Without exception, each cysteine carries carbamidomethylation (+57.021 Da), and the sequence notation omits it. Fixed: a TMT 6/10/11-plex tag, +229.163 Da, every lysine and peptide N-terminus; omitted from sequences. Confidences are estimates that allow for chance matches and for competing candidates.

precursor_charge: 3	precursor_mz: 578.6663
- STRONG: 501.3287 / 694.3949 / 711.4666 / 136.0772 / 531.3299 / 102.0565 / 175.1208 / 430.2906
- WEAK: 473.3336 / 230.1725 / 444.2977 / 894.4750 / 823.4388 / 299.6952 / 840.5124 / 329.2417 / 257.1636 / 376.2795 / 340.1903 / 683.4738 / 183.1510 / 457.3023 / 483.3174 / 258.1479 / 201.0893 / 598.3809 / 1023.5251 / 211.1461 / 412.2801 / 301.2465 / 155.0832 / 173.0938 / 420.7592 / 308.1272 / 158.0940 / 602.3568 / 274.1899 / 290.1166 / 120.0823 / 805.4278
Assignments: 175.1208 y1, 274.1899 y2, 444.2977 y4, 531.3299 y5, 694.3949 y6, 823.4388 y7, 894.4750 y8, 1023.5251 y9, 329.2417 b1, 430.2906 b2, 501.3287 b3, 598.3809 b4, 711.4666 b5, 840.5124 b6, 158.0940 y1-NH3, 257.1636 y2-NH3, 805.4278 y7-H2O, 412.2801 b2-H2O, 483.3174 b3-H2O, 301.2465 a1, 473.3336 a3, 683.4738 a5, 155.0832 int(TA-H2O), 173.0938 int(TA), 183.1510 int(PL-CO), 201.0893 int(EA), 211.1461 int(PL), 258.1479 int(SGL), 290.1166 int(YSG-H2O), 308.1272 int(YSG), 340.1903 int(PLE), 102.0565 immonium E, 136.0772 immonium Y, 230.1725 whole tag
ID: VTAPLEAEYSGLVR (prob. 99%)
Precursor error: +12.0 ppm | Intensity explained: 92% | Protein match: Integrin alpha-5 (Itga5, P11688) | Observed mass: 1732.977 Da

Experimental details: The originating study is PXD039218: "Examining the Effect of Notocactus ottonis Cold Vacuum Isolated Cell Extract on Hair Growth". The sample: organism: Mus musculus; material: skin; treatment: vehicle (propylene glycol, ethanol, water); time: 1 week; fraction: 4. Proteolysis was carried out with trypsin. MS instrument: Q Exactive | fragmentation: HCD.